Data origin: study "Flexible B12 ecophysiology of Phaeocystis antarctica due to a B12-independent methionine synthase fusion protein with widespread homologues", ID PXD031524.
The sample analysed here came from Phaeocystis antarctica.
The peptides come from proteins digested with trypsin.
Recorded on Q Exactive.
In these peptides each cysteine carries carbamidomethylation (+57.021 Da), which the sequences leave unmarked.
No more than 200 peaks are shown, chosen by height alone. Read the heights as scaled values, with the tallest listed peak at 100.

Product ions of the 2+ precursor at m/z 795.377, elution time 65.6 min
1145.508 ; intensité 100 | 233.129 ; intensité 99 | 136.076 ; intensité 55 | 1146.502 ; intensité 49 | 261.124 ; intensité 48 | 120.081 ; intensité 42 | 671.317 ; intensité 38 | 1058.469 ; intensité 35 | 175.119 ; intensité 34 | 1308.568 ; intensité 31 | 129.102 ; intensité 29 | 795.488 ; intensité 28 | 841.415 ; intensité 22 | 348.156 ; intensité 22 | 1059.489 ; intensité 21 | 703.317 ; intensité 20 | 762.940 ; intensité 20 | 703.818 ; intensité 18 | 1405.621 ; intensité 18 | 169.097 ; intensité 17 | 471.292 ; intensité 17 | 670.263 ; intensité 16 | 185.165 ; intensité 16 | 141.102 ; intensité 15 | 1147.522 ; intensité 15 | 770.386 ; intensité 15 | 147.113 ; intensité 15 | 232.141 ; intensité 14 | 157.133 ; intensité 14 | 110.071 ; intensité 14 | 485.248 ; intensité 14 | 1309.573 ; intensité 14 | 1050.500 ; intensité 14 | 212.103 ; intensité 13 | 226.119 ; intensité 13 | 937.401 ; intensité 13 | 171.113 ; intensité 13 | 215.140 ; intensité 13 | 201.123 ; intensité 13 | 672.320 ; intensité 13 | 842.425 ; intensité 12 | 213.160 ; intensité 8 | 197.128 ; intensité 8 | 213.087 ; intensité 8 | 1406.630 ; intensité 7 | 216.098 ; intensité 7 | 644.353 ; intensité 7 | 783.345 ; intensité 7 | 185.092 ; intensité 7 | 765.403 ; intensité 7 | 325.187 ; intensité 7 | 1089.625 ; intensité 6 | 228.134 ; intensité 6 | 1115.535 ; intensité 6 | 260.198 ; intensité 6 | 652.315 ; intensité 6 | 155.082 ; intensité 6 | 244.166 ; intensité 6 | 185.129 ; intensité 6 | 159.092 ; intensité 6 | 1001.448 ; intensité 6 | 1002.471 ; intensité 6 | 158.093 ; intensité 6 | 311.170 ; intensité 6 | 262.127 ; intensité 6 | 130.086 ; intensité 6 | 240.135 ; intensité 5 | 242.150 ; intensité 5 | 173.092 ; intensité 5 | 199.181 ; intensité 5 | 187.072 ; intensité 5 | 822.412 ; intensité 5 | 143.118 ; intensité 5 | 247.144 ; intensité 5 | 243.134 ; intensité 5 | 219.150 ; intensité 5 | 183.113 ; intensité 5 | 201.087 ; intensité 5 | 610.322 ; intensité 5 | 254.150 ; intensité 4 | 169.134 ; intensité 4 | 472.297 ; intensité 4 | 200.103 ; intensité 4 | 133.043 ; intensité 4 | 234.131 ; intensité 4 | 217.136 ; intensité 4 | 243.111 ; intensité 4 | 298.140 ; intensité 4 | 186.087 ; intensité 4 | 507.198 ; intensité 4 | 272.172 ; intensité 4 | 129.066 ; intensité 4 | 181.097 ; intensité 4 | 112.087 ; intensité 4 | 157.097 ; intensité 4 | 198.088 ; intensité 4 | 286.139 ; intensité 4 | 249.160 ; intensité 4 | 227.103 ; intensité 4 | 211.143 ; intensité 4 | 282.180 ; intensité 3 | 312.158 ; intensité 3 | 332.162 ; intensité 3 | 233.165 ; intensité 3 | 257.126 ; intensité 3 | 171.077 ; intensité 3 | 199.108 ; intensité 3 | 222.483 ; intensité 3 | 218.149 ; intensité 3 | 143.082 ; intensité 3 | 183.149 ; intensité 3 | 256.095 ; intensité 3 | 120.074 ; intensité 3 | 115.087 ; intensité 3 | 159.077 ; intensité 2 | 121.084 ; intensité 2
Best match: LAPYSGCAVGEYFR
Confidence: high
PTMs: only the fixed ones
Molecular formula: C72H104N18O21S
Share of listed intensity explained: 44%
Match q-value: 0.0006
Protein: ATP synthase subunit alpha (PANT1444_LOCUS12578, A0A7S0HS29)
Organism: Phaeocystis antarctica
Neutral mass: 1588.739 Da
Peptide ends: one end was not made by the enzyme
Order not fixed by the main ion series: L1-A2, G10-E11, Y12-F13
Peak identities: 175.12 (y1) | 485.25 (y3) | 671.32 (y5) | 770.39 (y6) | 841.42 (y7) | 1001.45 (y8) | 1058.47 (y9) | 1145.51 (y10) | 1308.57 (y11) | 1405.62 (y12) | 703.32 (y12^2+) | 185.13 (b2) | 282.18 (b3) | 158.09 (y1-NH3) | 157.13 (a2) | 228.13 (AVG internal) | 286.14 (VGE internal) | 332.16 (APY internal) | 348.16 (PYS internal) | 112.09 (immonium R-NH3) | 120.08 (immonium F) | 133.04 (immonium C(cam)) | 136.08 (immonium Y) | 121.08 (immonium F isotope) | 672.32 (y5 isotope) | 703.82 (y12^2+ isotope) | 842.43 (y7 isotope) | 1146.50 (y10 isotope) | 1309.57 (y11 isotope) | 1406.63 (y12 isotope)